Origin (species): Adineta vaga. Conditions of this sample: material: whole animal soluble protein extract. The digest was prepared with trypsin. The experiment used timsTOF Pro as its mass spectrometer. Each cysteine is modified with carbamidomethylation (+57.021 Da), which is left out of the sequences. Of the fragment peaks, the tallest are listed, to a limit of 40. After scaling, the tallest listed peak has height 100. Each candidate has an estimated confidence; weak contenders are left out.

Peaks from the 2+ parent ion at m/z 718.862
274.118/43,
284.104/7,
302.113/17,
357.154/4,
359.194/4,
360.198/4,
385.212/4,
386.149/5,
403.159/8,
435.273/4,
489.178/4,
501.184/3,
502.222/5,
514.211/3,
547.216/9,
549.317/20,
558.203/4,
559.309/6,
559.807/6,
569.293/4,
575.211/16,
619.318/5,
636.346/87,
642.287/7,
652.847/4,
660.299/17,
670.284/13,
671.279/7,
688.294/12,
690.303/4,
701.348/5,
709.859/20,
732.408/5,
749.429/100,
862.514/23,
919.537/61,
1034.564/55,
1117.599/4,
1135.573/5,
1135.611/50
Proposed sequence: DWTDGLLSNIFR
Probability correct: 99%
Alternative assignments: none
PTMs: none
Chemical formula: C65H97N17O20
Theoretical neutral mass: 1435.7096 Da
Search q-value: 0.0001
Peaks accounted for:
274.118 → a2+
284.104 → b2-H2O+
302.113 → b2+
403.159 → b3+
435.273 → y3+
547.216 → a5+
549.317 → y4+
559.309 → y10-H2O++
559.807 → y10-H2O++ iso1
575.211 → b5+
619.318 → y5-NH3+
636.346 → y5+
660.299 → a6+
670.284 → b6-H2O+
688.294 → b6+
709.859 → parent-H2O++
732.408 → y6-NH3+
749.429 → y6+
862.514 → y7+
919.537 → y8+
1034.564 → y9+
1117.599 → y10-H2O+
1135.611 → y10+